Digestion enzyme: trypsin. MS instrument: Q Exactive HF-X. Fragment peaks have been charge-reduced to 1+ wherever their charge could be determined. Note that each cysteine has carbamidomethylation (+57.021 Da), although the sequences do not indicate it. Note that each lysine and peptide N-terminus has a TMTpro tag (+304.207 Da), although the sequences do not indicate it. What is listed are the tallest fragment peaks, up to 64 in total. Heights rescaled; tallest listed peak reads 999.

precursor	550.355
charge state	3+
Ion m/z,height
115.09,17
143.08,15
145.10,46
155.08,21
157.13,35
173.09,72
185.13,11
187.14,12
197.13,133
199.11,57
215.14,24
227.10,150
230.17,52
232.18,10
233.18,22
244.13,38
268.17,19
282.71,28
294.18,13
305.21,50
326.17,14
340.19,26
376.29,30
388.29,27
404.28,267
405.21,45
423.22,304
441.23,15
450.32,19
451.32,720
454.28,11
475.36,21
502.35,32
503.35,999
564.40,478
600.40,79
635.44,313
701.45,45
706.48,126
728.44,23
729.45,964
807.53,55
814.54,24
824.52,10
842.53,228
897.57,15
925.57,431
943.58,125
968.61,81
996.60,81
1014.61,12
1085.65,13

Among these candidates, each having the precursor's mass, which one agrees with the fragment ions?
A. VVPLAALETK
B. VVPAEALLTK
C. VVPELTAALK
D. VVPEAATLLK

Answer: C
b and y ions with a match: 4 for A, 4 for B, 14 for C and 8 for D.

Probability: 0.99
Fragment ions:
  115.09 internal AA-CO
  143.08 internal AA
  145.10 internal TA-CO
  155.08 internal TA-H2O
  157.13 internal AL-CO
  173.09 internal TA
  185.13 internal AL
  187.14 internal LT-CO
  197.13 internal VP
  199.11 internal PE-CO
  215.14 internal LT
  227.10 internal PE
  244.13 internal TAA
  282.71 y2²⁺
  305.21 cleaved tag
  326.17 internal VPE
  340.19 internal PEL
  376.29 a1
  404.28 b1
  441.23 internal PELT
  451.32 y1
  475.36 a2
  503.35 b2
  564.40 y2
  600.40 b3
  635.44 y3
  701.45 a4
  706.48 y4
  729.45 b4
  807.53 y5
  814.54 a5
  824.52 b5-H2O
  842.53 b5
  925.57 b6-H2O
  943.58 b6
  996.60 b7-H2O
  1014.61 b7
  1085.65 b8